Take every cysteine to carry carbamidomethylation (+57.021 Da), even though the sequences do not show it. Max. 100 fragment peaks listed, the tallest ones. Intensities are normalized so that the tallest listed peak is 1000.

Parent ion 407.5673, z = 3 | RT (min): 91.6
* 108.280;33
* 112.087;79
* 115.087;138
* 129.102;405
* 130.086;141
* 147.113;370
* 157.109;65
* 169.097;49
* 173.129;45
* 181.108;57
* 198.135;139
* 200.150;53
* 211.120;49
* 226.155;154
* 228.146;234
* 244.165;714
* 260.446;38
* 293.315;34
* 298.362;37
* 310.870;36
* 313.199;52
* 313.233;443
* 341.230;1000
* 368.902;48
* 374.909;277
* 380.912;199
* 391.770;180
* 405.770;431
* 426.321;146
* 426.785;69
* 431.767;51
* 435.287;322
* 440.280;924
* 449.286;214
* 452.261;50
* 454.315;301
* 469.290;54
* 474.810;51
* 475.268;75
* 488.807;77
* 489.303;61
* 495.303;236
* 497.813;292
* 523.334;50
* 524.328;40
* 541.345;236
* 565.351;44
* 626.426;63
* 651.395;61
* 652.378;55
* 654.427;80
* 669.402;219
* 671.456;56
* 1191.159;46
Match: RALLSLRS(ph)PK (prob. 0.99)
Molecular formula: C50H94N17O16P
Intensity explained: 69%
Protein: Melanoma-associated antigen D2 (MAGED2, Q9UNF1)
Organism: Homo sapiens
Measured neutral mass: 1219.680 Da
Residues whose order the peaks leave open: R1-A2
Fragment matches: 341.230: b_3, 440.280: b_8-H3PO4²⁺, 244.165: y_2, 313.233: a_3, 405.770: b_7²⁺, 129.102: y_1-H2O, 147.113: y_1, 454.315: b_4, 374.909: p-H3PO4³⁺, 541.345: b_5, 228.146: b_2, 669.402: y_6-H3PO4, 226.155: y_2-H2O, 426.321: a_4, 130.086: y_1-NH3, 654.427: b_6, 112.087: imm. R-NH3, 488.807: b_9-H3PO4²⁺, 469.290: y_4-H3PO4, 200.150: a_2, 523.334: b_5-H2O, 211.120: b_2-NH3

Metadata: Sample organism: Homo sapiens. Sample details: health: multiple myeloma; strain: AMO-1; extract: phosphopeptide enrichment (Fe3+-IMAC). The peptides result from digestion with trypsin. Acquisition details: instrument Q Exactive Plus, fragmentation HCD.